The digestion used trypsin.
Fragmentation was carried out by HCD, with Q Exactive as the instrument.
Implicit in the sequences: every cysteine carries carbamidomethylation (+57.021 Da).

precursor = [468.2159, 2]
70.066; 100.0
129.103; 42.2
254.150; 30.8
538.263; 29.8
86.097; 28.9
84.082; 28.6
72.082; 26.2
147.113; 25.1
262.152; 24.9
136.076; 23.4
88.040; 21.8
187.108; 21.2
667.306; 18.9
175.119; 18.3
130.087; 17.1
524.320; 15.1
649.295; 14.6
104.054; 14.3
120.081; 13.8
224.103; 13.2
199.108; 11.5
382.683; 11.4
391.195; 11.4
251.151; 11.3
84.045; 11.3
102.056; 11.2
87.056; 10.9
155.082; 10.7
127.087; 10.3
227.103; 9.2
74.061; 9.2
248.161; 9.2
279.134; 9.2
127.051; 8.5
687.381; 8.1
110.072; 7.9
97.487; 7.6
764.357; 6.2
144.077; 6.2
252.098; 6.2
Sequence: NGPEFESR - almost certain
Modifications: none; Chemical formula: C39H58N12O15; Matched intensity: 41%; Cleavages seen: 6 of 7; Neutral mass: 934.417 Da
Peaks accounted for:
70.066; 100.0 [imm P]
129.103; 42.2 [unassigned]
254.150; 30.8 [unassigned]
538.263; 29.8 [y4+]
86.097; 28.9 [unassigned]
84.082; 28.6 [unassigned]
72.082; 26.2 [unassigned]
147.113; 25.1 [unassigned]
262.152; 24.9 [y2+]
136.076; 23.4 [unassigned]
88.040; 21.8 [unassigned]
187.108; 21.2 [unassigned]
667.306; 18.9 [y5+]
175.119; 18.3 [y1+]
130.087; 17.1 [unassigned]
524.320; 15.1 [unassigned]
649.295; 14.6 [y5-H2O+]
104.054; 14.3 [unassigned]
120.081; 13.8 [imm F]
224.103; 13.2 [unassigned]
199.108; 11.5 [unassigned]
382.683; 11.4 [y6++]
391.195; 11.4 [y3+]
251.151; 11.3 [unassigned]
84.045; 11.3 [imm E-H2O]
102.056; 11.2 [imm E]
87.056; 10.9 [a1+]
155.082; 10.7 [unassigned]
127.087; 10.3 [unassigned]
227.103; 9.2 [unassigned]
74.061; 9.2 [unassigned]
248.161; 9.2 [unassigned]
279.134; 9.2 [unassigned]
127.051; 8.5 [unassigned]
687.381; 8.1 [unassigned]
110.072; 7.9 [unassigned]
97.487; 7.6 [unassigned]
764.357; 6.2 [y6+]
144.077; 6.2 [a2+]
252.098; 6.2 [b3-NH3+]